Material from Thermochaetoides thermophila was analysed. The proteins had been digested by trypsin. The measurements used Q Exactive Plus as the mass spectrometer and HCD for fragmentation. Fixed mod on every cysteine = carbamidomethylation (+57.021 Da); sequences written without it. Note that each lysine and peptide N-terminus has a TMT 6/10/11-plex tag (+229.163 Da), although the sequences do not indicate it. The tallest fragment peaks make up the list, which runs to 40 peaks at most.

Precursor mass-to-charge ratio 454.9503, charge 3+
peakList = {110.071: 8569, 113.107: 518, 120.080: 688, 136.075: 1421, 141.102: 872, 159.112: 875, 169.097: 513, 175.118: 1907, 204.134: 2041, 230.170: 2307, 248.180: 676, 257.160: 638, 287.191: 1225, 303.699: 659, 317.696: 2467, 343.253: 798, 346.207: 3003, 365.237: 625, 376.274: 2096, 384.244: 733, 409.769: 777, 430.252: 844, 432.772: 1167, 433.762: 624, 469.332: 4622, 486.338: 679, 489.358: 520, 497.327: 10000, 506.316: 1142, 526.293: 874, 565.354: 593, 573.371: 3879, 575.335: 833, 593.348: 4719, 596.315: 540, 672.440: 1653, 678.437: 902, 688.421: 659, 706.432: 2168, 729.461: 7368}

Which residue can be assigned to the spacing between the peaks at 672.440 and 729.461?
The match is glycine (G): gap 57.021, residue mass 57.021.

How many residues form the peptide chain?
11 amino acid residues.

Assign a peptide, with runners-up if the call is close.
GPLHGVSVIVR 0.99

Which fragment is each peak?
Imm-H 110.071; y1 175.118; tag ion 230.170; y2-NH3 257.160; b1 287.191; b4^2+ 317.696; b5^2+ 346.207; y7^2+ 365.237; b2 384.244; b7-H2O^2+ 430.252; y8^2+ 433.762; a3 469.332; y4 486.338; b3 497.327; y5 573.371; y6 672.440; y7 729.461

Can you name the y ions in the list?
y1, y4, y5, y6, y7 and y8.

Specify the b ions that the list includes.
b1, b2, b3, b4 and b5.